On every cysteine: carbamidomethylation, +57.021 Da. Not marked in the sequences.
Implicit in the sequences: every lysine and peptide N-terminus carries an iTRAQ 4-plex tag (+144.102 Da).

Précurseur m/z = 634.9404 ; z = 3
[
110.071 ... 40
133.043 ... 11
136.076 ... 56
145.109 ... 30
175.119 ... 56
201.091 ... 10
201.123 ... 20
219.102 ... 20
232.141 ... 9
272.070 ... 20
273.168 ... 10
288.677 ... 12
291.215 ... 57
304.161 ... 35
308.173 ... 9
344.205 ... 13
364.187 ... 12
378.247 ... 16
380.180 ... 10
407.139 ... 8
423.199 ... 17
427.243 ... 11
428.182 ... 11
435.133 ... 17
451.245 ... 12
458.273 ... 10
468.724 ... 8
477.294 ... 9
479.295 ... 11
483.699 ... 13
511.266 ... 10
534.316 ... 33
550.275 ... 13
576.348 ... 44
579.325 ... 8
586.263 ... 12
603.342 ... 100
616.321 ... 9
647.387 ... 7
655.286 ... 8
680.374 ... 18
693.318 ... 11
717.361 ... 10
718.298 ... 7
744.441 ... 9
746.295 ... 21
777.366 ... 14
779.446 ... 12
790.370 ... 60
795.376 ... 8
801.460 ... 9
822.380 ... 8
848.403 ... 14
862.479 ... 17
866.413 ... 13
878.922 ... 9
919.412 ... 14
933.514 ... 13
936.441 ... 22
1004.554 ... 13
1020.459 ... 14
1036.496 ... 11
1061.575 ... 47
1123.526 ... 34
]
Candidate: YN(deam)YCHTEPCCVVR - 99%
Modified residues: deamidation on N2
Bonds covered: 9 of 12
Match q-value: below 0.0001
Protein match: Beta-defensin 18 (Defb18, Q30KP5)
Position in protein: 57-69
Taxon: Mus musculus
Precursor neutral mass: 1901.799 Da
Residues whose order the peaks leave open: C9-V12
Labelled peaks: 175.119 = y1; 693.318 = y5; 790.370 = y6; 919.412 = y7; 1020.459 = y8; 308.173 = b1; 423.199 = b2; 586.263 = b3; 746.295 = b4; 483.699 = b6-H2O 2+; 718.298 = a4; 110.071 = immonium H; 133.043 = immonium C(cam); 136.076 = immonium Y; 145.109 = tag ion

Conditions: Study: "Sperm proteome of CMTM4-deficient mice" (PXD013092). Sample: Mus musculus. Sample conditions: material: sperm; itraq mix: Cmtm4 knockout and wild type. Proteins were proteolysed with trypsin. The peptides were measured on Q Exactive.